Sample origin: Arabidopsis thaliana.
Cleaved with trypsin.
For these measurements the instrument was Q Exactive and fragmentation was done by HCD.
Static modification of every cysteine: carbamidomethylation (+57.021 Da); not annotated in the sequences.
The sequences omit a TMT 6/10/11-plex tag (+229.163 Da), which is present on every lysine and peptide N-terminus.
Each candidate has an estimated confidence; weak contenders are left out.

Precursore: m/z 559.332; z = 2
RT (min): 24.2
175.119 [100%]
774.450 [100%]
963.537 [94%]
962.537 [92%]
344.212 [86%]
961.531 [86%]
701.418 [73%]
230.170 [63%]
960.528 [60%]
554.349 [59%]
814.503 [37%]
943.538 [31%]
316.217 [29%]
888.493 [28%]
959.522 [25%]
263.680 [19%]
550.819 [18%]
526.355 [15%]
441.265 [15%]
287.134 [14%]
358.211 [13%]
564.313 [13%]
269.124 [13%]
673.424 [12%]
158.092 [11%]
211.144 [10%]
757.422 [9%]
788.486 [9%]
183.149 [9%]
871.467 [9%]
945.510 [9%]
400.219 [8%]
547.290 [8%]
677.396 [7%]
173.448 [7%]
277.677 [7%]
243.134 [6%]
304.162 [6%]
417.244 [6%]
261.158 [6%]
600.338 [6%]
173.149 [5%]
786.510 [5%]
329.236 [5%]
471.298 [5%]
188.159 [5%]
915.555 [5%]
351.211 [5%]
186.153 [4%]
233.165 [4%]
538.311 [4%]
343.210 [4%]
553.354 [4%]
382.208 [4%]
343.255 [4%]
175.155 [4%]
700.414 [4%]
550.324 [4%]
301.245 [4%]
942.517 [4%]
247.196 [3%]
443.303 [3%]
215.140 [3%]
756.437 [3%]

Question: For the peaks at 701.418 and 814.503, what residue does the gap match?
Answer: The gap equals 113.085 and corresponds to leucine or isoleucine (L/I), which has a residue mass of 113.084.

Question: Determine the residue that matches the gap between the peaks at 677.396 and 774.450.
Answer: A residue mass of 97.053, that of proline (P), matches the observed gap of 97.054.

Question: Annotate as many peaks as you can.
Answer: y1 +R = 175.119, y2 +E = 304.162, y3 +L = 417.244, y4 +F = 564.313, y5 +I = 677.396, y6 +P = 774.450, b1 +N = 344.212, b2 +P = 441.265, b3 +I = 554.349, b4 +F = 701.418, b5 +L = 814.503, b6 +E = 943.538, y1-NH3 = 158.092, y2-NH3 = 287.134, y3-NH3 = 400.219, y4-NH3 = 547.290, y6-H2O = 756.437, y6-NH3 = 757.422, a1 = 316.217, a3 = 526.355, a4 = 673.424, a5 = 786.510, parent-H2O^2 = 550.324, parent-NH3^2 = 550.819, internal-PI-CO = 183.149, internal-PI = 211.144, internal-LE-CO = 215.140, internal-IF-CO = 233.165, internal-LE = 243.134, internal-IF = 261.158, internal-PIF = 358.211, internal-PIFL = 471.298, internal-PIFLE = 600.338, whole tag = 230.170

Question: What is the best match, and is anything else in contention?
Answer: NPIFLER - secure, 99%

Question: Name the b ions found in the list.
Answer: b1, b2, b3, b4, b5 and b6.

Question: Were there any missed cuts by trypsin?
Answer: Missed sites: 0.

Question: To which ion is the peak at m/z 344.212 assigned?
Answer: You are looking at b1 at m/z 344.212, which corresponds to the first residue (N), charge 1+.

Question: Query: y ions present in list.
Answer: y1, y2, y3, y4, y5 and y6.